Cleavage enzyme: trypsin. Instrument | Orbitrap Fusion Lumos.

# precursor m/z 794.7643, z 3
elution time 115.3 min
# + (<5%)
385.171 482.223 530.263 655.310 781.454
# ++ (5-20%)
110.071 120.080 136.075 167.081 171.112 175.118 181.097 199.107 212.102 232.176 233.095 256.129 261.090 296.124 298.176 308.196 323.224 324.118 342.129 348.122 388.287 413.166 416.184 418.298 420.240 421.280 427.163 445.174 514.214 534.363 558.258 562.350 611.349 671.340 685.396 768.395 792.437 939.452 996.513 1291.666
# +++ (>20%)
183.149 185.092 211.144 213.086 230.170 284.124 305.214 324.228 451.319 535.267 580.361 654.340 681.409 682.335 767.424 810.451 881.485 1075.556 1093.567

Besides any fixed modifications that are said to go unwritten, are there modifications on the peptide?
Yes, it carries a TMTpro tag on K19.

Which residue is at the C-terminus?
Lysine, K.

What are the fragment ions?
451.32 is y1, 580.36 is y2, 681.41 is y3, 810.45 is y4, 996.51 is y6, 1093.57 is y7, 1291.67 is y9, 261.09 is b2, 348.12 is b3, 445.17 is b4, 558.26 is b5, 655.31 is b6, 768.40 is b7, 881.49 is b8, 562.35 is y2-H2O, 792.44 is y4-H2O, 1075.56 is y7-H2O, 427.16 is b4-H2O, 233.10 is a2, 530.26 is a5, 284.12 is PDA internal, 298.18 is SPI internal, 308.20 is PIP internal, 324.23 is IPI internal, 385.17 is TPDA internal, 413.17 is PDAE internal, 421.28 is PIPI internal, 482.22 is PTPDA internal, 514.21 is PDAET internal, 534.36 is PIPIL internal, 305.21 is tag ion

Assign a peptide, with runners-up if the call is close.
MESPIPILPLPTPDAETEK[TMTpro] 99%

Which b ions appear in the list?
b2, b3, b4, b5, b6, b7 and b8.

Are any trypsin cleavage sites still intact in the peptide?
No site was missed.

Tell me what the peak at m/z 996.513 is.
You are looking at y6 at m/z 996.513, which corresponds to the last 6 residues (DAETEK), charge 1+.

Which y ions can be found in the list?
y1, y2, y3, y4, y6, y7 and y9.